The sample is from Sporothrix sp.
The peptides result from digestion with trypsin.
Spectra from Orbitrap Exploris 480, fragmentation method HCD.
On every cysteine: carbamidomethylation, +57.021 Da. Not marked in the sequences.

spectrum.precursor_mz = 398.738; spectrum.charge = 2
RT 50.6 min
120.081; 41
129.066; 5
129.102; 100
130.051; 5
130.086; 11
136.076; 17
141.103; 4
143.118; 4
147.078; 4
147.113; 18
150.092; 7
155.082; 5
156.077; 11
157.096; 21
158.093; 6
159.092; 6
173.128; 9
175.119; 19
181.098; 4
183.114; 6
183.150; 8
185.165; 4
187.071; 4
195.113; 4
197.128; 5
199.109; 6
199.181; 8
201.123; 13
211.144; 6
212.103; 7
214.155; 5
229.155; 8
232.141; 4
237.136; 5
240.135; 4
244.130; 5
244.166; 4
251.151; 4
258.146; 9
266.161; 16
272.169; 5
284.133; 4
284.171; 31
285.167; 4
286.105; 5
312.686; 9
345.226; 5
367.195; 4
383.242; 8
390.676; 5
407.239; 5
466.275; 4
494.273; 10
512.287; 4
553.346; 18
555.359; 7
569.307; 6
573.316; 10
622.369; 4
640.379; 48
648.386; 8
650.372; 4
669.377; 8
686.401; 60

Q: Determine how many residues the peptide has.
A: 7 residues in total.

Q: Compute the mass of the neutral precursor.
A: 795.461 Da, where the mass equals 2 times (m/z − 1.00728).

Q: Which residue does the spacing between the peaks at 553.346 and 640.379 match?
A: A difference of 87.033 is observed; it matches serine (S), residue mass 87.032.

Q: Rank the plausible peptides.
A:
  (+43.01)-LSGLVHK (0.85)

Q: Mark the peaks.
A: 147.11 (y1), 284.17 (y2), 383.24 (y3), 553.35 (y5), 640.38 (y6), 157.10 (b1), 244.13 (b2), 650.37 (b6), 130.09 (y1-NH3), 266.16 (y2-H2O), 622.37 (y6-H2O), 129.10 (a1), 240.14 (int. SGL-H2O), 258.15 (int. SGL), 407.24 (int. GLVH)

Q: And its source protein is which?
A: mitochondrial processing peptidase (MAS1, A0ABP0APL4, Sporothrix eucalyptigena), residues 324 to 330; it is shared, with other genes numbering 1.

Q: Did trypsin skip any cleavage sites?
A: Zero missed sites.

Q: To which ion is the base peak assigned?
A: Ion a1 is the peak at m/z 129.102: the first residue (L), charge 1+, minus CO.

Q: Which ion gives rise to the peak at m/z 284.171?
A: Assignment for m/z 284.171: y2, i.e. the last 2 residues (HK), charge 1+.